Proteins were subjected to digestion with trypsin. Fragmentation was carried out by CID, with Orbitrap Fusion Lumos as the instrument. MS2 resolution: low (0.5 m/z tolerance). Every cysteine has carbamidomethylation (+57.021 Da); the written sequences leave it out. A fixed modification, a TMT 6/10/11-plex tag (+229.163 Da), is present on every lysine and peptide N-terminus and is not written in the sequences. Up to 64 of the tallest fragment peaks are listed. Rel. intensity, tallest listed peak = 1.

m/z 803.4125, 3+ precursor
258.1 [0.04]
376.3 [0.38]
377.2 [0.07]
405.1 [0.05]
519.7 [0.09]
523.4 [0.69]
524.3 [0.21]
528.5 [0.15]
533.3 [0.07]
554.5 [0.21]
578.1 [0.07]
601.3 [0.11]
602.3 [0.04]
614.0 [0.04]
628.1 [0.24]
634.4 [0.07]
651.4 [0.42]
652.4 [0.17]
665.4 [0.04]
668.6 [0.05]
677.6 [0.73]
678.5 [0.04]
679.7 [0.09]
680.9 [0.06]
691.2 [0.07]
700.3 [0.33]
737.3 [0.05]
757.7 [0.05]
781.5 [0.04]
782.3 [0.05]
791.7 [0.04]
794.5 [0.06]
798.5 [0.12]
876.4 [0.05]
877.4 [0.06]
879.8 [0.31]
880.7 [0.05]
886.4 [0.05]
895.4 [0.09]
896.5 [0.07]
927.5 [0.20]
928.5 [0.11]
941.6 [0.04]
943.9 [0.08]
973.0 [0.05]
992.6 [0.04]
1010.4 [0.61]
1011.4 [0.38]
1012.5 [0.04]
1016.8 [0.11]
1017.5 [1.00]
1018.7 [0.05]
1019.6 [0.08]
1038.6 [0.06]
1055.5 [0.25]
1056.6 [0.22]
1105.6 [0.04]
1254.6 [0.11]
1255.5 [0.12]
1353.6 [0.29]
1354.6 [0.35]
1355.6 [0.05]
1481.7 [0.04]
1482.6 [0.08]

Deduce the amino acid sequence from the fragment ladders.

With a charge of 3+, the precursor at m/z 803.4125 amounts to 2407.216 Da as a neutral molecule.

y series from the C-terminal end, starting value H2O + H+ (19.018):
y1 376.3: +357.3 = K(+229.16)
y2 523.4: +147.1 = F
y3 651.4: +128.0 = Q
y4 798.5: +147.1 = F
y5 927.5: +129.0 = E
y6 1055.5: +128.0 = Q
The last y ion falls 1352.7 short of MH+, which corresponds to an unresolved gap

b ladder from the N-terminus, baseline proton = 1.007:
b? 665.4: +664.4 = an unresolved gap
b? 794.5: +129.1 = E
b? 895.4: +100.9 = T
b? 1010.4: +115.0 = D
b? 1254.6: +244.2 = a gap consistent with D + E, or F + P, or L/I + M, or M(+15.99) + P
b? 1353.6: +99.0 = V
b? 1481.7: +128.1 = Q

From these steps alone: [664.4 Da]ETD[244.2 Da]VQEFQFK.

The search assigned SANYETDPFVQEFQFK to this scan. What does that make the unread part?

(+229.16)-SANY weighs 664.338, for the gap of 664.4.
PF weighs 244.121, for the gap of 244.2.
The peptide's calculated mass is 2407.210 Da.

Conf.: 0.99
Assignments:
| m/z | ion |
|---|---|
| 376.3 | y1 |
| 377.2 | y1 iso1 |
| 523.4 | y2 |
| 524.3 | y2 iso1 |
| 528.5 | y6++ |
| 554.5 | b8++ |
| 628.1 | b9++ |
| 634.4 | y3-NH3 |
| 651.4 | y3 |
| 652.4 | y3 iso1 |
| 665.4 | b4 |
| 677.6 | b10++ |
| 700.3 | y9++ |
| 781.5 | y4-NH3 |
| 794.5 | b5 |
| 798.5 | y4 |
| 877.4 | b6-H2O |
| 879.8 | b13++ |
| 895.4 | b6 |
| 927.5 | y5 |
| 928.5 | y5 iso1 |
| 943.9 | b14++ |
| 1010.4 | b7 |
| 1011.4 | b7 iso1 |
| 1017.5 | b15++ |
| 1038.6 | y6-NH3 |
| 1055.5 | y6 |
| 1254.6 | b9 |
| 1353.6 | b10 |
| 1481.7 | b11 |